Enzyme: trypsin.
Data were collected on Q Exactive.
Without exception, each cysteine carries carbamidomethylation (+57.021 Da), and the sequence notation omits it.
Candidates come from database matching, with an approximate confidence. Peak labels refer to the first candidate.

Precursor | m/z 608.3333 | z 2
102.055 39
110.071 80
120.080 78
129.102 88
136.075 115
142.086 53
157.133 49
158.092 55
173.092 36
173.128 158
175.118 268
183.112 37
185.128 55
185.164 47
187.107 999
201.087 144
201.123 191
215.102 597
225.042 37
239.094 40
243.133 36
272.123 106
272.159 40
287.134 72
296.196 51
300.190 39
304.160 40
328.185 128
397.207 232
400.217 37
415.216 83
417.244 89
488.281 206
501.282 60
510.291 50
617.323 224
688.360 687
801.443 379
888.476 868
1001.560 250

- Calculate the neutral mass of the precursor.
  Taking the proton mass 1.00728 off the m/z and then multiplying by 2 gives 1214.652 Da.

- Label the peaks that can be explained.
  175.12 y1 +R; 304.16 y2 +E; 417.24 y3 +L; 488.28 y4 +A; 617.32 y5 +E; 688.36 y6 +A; 801.44 y7 +I; 888.48 y8 +S; 1001.56 y9 +I; 501.28 y9(2+); 215.10 b2 +DV; 328.19 b3 +I; 415.22 b4 +S; 158.09 y1-NH3; 287.13 y2-NH3; 400.22 y3-NH3; 397.21 b4-H2O; 510.29 b5-H2O; 187.11 a2; 300.19 a3; 157.13 IA-CO internal; 173.09 AE-CO internal; 173.13 IS-CO internal; 183.11 IS-H2O internal; 185.13 IA internal; 201.09 AE internal; 201.12 IS internal; 243.13 LE internal; 272.12 AEA internal; 272.16 SIA internal; 102.06 imm. E

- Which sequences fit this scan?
  DVISIAEALER
Conf.: very high, 99%

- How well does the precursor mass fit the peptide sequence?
  Calculated m/z: 608.3326; error: +1.1 ppm.

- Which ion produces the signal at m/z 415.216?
  What appears at m/z 415.216 is b4, namely the first 4 residues (DVIS), charge 1+.

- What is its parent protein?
  Calponin-homology (CH) domain-containing protein (Bm7639, A0A4E9FH07), residues 2079 to 2089.